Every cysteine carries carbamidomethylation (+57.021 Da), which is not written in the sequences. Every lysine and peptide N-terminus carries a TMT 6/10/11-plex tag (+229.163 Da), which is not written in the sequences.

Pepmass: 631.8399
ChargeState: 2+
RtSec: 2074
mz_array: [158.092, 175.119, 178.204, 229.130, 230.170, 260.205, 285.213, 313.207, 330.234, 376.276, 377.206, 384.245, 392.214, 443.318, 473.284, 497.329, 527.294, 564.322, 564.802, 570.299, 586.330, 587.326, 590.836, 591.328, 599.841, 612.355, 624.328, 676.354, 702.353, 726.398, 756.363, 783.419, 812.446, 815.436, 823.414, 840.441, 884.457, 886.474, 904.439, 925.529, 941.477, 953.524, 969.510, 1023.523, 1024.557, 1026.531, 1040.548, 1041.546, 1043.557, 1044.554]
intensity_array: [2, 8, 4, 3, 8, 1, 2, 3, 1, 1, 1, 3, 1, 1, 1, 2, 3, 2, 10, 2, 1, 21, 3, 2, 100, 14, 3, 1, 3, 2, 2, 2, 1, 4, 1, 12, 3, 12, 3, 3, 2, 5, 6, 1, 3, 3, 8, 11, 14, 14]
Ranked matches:
* M(ox)ALDNGGLAR 99%
PTMs: oxidation on M1 | Theoretical neutral mass: 1261.6652 Da | Mass error: +0.1 ppm | Intensity explained: 66% | Bond coverage: 7 of 9 | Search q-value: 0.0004 | Protein: Inter alpha-trypsin inhibitor, heavy chain 4 (Itih4, A6X935) | Position in protein: 429-438 | Protein's organism: Mus musculus
Identified fragments: y1-NH3 (158.092); y1 (175.119); y2-NH3 (229.130); intact tag (230.170); b1 (377.206); b2-CH4SO (384.245); y5 (473.284); b3-CH4SO (497.329); y6-NH3 (570.299); y6 (587.326); precursor-CH4SO^2 (599.841); b4-CH4SO (612.355); b4 (676.354); y7 (702.353); b5-CH4SO (726.398); b6-CH4SO (783.419); y8 (815.436); b7-CH4SO (840.441); y9 (886.474); b7 (904.439); b8-CH4SO (953.524); b9-CH4SO (1024.557)

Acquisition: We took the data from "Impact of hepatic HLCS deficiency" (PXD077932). Species: Mus musculus. The sample: run type: fraction series; material: liver; genotype: Hlcs floxed; time: 24 h fasted; tmt mix: eGFP-injected control and iCre-injected Hlcs liver knockout; fraction: 20. Protease used: trypsin. Fragmentation by HCD; spectra measured on Orbitrap Fusion Lumos.